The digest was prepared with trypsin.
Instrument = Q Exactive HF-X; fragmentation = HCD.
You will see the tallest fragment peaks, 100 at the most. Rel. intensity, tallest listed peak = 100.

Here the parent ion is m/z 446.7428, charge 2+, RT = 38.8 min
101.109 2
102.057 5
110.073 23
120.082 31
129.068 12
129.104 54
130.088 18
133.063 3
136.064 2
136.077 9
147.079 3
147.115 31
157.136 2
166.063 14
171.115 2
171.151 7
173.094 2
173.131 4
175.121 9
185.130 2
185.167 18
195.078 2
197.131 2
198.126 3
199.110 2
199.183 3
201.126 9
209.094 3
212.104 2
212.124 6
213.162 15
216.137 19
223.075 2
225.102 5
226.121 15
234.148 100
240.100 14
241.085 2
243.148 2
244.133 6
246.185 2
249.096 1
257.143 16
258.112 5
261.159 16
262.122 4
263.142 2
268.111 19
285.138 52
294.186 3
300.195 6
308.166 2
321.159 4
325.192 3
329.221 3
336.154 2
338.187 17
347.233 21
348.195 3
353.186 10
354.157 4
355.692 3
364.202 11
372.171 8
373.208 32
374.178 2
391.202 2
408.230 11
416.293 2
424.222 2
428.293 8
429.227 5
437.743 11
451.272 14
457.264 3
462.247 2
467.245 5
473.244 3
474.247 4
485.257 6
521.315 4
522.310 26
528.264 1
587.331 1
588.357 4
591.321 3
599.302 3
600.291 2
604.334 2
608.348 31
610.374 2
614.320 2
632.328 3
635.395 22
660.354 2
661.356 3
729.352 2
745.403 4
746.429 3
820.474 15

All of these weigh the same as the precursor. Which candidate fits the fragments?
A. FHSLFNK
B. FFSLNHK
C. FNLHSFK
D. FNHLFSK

A = FHSLFNK.

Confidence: secure, 99%
Marked peaks: 147.115: y1, 261.159: y2, 408.230: y3, 521.315: y4, 608.348: y5, 745.403: y6, 373.208: y6^2, 285.138: b2, 372.171: b3, 485.257: b4, 632.328: b5, 129.104: y1-H2O, 130.088: y1-NH3, 243.148: y2-H2O, 244.133: y2-NH3, 391.202: y3-NH3, 591.321: y5-NH3, 364.202: y6-H2O^2, 354.157: b3-H2O, 467.245: b4-H2O, 614.320: b5-H2O, 729.352: b6-NH3, 257.143: a2, 457.264: a4, 604.334: a5, 338.187: int(HSL), 348.195: int(SLF), 101.109: immonium K, 110.073: immonium H, 120.082: immonium F